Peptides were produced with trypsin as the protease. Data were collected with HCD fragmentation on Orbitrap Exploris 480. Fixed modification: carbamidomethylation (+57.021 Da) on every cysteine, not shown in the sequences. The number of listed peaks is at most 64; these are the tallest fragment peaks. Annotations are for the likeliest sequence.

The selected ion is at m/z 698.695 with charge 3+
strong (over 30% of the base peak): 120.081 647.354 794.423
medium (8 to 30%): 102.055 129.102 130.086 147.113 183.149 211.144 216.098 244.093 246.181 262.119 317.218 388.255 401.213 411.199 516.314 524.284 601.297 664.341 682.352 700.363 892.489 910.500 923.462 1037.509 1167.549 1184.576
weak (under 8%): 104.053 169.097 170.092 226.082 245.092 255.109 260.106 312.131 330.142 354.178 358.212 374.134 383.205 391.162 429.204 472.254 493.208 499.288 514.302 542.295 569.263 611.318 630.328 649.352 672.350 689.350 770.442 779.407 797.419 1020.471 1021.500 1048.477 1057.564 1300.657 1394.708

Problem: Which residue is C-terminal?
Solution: Lysine, i.e. K.

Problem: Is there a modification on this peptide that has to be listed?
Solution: No, none.

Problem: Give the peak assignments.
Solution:
147.113  y1
246.181  y2
317.218  y3
388.255  y4
516.314  y5
647.354  y6
794.423  y7
923.462  y8
1037.509  y9
1184.576  y10
1394.708  y12
216.098  b3
330.142  b5
542.295  b7
700.363  b9
797.419  b10
910.500  b11
1057.564  b12
1300.657  b14
129.102  y1-18
130.086  y1-17
499.288  y5-17
630.328  y6-17
1167.549  y10-17
689.350  y12-17(2+)
255.109  b4-18
312.131  b5-18
411.199  b6-18
524.284  b7-18
611.318  b8-18
682.352  b9-18
779.407  b10-18
892.489  b11-18
514.302  a7
169.097  AP internal
183.149  PI-28 internal
211.144  PI internal
226.082  NE-18 internal
244.093  NE internal
260.106  MQ internal
262.119  FN internal
358.212  PIF internal
391.162  FNE internal
472.254  PIFN internal
601.297  PIFNE internal
102.055  imm(E)
104.053  imm(M)
120.081  imm(F)

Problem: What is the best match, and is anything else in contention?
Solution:
#1 GGTGGVLSAPIFNEFMQAAVK (prob. 99%)

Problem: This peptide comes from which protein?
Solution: Penicillin-binding protein 1A (RL1743, Q1MIH2, Rhizobium johnstonii), residues 718 to 738 (not unique: other genes encoding it, 10).

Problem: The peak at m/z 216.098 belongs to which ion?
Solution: The ion observed at m/z 216.098 is b3. It represents the first 3 residues (GGT), charge 1+.

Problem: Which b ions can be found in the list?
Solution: b3, b5, b7, b9, b10, b11, b12 and b14.